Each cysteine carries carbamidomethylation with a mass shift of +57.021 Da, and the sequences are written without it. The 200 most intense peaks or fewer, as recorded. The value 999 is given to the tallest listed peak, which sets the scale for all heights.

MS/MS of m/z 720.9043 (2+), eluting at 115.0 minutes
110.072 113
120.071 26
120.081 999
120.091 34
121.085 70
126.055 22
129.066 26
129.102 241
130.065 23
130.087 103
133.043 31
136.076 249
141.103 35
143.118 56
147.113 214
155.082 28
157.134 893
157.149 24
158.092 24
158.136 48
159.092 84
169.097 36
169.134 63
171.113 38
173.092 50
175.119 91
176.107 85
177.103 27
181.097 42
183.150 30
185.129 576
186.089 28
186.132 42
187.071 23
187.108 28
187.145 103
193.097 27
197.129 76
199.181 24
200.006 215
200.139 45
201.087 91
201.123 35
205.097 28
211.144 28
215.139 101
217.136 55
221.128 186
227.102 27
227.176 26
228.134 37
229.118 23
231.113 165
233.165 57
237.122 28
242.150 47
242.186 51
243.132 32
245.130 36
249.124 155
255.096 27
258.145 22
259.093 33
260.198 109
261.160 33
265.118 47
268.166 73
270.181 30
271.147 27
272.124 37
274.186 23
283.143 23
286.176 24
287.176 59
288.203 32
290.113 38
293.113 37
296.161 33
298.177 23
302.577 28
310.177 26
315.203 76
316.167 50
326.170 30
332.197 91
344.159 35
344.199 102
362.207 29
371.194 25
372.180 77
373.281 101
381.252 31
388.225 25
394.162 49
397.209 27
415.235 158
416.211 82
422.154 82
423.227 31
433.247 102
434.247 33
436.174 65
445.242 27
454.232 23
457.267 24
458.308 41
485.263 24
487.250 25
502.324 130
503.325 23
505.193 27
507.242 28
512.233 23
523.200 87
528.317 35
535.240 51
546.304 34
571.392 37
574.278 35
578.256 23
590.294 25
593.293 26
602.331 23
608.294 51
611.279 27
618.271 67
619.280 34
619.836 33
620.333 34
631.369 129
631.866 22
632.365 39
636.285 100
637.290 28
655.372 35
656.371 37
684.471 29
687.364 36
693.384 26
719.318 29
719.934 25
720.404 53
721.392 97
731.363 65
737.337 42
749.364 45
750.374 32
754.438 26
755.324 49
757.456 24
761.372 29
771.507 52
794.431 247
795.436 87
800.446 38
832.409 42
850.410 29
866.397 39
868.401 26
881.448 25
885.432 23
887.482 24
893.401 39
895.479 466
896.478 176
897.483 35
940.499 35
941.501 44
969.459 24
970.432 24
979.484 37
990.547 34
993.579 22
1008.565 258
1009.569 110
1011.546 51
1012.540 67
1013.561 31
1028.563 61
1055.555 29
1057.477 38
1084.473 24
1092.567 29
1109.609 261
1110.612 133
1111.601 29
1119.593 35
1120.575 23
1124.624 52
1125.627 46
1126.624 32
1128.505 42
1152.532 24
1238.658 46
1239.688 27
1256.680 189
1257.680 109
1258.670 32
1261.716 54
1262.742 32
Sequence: AIFTLTYEELLK
Confidence: 0.99
Mods: none
Monoisotopic mass: 1439.7912 Da
Explained intensity: 60%
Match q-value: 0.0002
Taxon: Tenebrio molitor
Neutral mass: 1439.794 Da
Ion assignments: 147.11 [y1], 260.20 [y2], 373.28 [y3], 502.32 [y4], 631.37 [y5], 794.43 [y6], 895.48 [y7], 1008.57 [y8], 1109.61 [y9], 1256.68 [y10], 185.13 [b2], 332.20 [b3], 433.25 [b4], 129.10 [y1-H2O], 130.09 [y1-NH3], 242.19 [y2-H2O], 990.55 [y8-H2O], 546.30 [y9-H2O++], 1238.66 [y10-H2O], 619.84 [y10-H2O++], 620.33 [y10-NH3++], 415.24 [b4-H2O], 528.32 [b5-H2O], 157.13 [a2], 187.15 [int. TL-CO], 197.13 [int. TL-H2O], 199.18 [int. LL-CO], 215.14 [int. TL], 221.13 [int. FT-CO], 227.18 [int. LL], 231.11 [int. FT-H2O], 233.17 [int. IF-CO], 237.12 [int. TY-CO], 243.13 [int. EL], 249.12 [int. FT], 259.09 [int. EE], 261.16 [int. IF], 265.12 [int. TY], 293.11 [int. YE], 344.20 [int. IFT-H2O], 362.21 [int. IFT], 372.18 [int. EEL], 394.16 [int. TYE], 422.15 [int. YEE], 485.26 [int. EELL], 507.24 [int. LTYE], 535.24 [int. YEEL], 120.08 [imm(F)], 136.08 [imm(Y)], 121.09 [imm(F) isotope], 158.14 [a2 isotope], 186.13 [b2 isotope], 434.25 [b4 isotope], 503.33 [y4 isotope], 795.44 [y6 isotope], 896.48 [y7 isotope], 897.48 [y7 2nd isotope], 1009.57 [y8 isotope], 1110.61 [y9 isotope], 1257.68 [y10 isotope]

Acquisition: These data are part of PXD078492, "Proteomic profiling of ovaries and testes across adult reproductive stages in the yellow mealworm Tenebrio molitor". The biological material was derived from Tenebrio molitor. The sample: material: ovary; time: 1 days post-eclosion. The peptides result from digestion with trypsin. Fragmentation was carried out by HCD, with Q Exactive HF as the instrument.